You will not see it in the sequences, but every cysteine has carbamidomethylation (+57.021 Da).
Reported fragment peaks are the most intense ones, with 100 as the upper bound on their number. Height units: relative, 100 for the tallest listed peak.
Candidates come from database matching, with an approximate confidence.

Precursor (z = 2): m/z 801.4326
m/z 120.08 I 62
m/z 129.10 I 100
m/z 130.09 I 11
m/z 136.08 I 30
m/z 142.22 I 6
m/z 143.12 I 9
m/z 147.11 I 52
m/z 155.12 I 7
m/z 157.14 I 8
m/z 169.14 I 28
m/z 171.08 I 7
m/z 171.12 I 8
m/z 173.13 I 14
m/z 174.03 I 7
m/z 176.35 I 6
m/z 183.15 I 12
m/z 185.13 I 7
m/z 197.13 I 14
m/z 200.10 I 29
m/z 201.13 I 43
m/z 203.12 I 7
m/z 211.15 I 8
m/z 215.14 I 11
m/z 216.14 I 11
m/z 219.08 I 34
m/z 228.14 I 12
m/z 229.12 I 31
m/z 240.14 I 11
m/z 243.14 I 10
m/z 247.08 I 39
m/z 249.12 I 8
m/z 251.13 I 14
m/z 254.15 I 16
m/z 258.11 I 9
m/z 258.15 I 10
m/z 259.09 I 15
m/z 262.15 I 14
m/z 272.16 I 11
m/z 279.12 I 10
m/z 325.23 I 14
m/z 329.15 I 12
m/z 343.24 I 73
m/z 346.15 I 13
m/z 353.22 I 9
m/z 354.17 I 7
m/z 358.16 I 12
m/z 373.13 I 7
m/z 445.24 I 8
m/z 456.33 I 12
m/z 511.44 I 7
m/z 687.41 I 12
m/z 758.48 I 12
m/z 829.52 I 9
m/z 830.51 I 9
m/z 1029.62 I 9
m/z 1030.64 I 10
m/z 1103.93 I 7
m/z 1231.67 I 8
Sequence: [Acetyl]-AQEAMSLASSKLPVK
Est. probability: 99%
Next best: none close
Modified residues: acetylation on the N-terminus
Formula: C69H120N18O23S
Monoisotopic mass: 1600.8494 Da
Precursor mass error: +0.8 ppm
Share of listed intensity explained: 32%
Cleavages seen: 7 of 14
Observed mass: 1600.851 Da
Order not fixed by the main ion series: A1-E3, A4-M5, S6-L7, S9-K11, P13-V14
What each peak is: {"129.10": "y1-H2O", "343.24": "y3", "147.11": "y1", "325.23": "y3-H2O", "758.48": "y7", "456.33": "y4", "130.09": "y1-NH3", "1030.64": "y10 13C", "829.52": "y8", "1029.62": "y10", "830.51": "y8 13C", "1231.67": "y12"}

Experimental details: Organism of origin: Borreliella burgdorferi. Sample conditions: strain: B31; time: stationary phase; method: Q Exactive.